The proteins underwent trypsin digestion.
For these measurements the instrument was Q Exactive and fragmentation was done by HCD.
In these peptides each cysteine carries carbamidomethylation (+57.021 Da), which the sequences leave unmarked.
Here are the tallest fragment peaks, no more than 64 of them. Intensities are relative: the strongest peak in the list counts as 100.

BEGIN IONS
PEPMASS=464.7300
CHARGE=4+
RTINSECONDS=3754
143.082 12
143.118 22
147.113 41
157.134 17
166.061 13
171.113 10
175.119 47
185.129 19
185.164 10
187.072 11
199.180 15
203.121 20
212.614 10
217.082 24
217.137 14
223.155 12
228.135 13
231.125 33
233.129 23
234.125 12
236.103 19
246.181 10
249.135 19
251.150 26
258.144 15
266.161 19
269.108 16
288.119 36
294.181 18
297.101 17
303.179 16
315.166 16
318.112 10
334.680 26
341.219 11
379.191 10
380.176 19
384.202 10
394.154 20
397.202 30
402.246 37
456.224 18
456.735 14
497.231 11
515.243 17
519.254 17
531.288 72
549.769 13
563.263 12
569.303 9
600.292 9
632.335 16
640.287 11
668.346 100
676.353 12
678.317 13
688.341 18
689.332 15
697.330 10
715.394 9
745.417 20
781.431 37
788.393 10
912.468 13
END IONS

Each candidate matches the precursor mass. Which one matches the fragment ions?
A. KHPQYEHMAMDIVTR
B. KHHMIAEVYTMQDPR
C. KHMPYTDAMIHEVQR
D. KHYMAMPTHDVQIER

Answer: C (KHMPYTDAMIHEVQR).

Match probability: 0.99
Identified fragments:
- 175.119: y1
- 249.135: b2-NH3
- 266.161: b2
- 288.119: TDA internal
- 303.179: y2
- 318.112: DAM internal
- 334.680: y5++
- 379.191: b3-H2O
- 380.176: b3-NH3
- 397.202: b3
- 402.246: y3
- 456.735: y7++
- 531.288: y4
- 549.769: y9++
- 600.292: y10++
- 640.287: b5-NH3
- 668.346: y5
- 781.431: y6
- 912.468: y7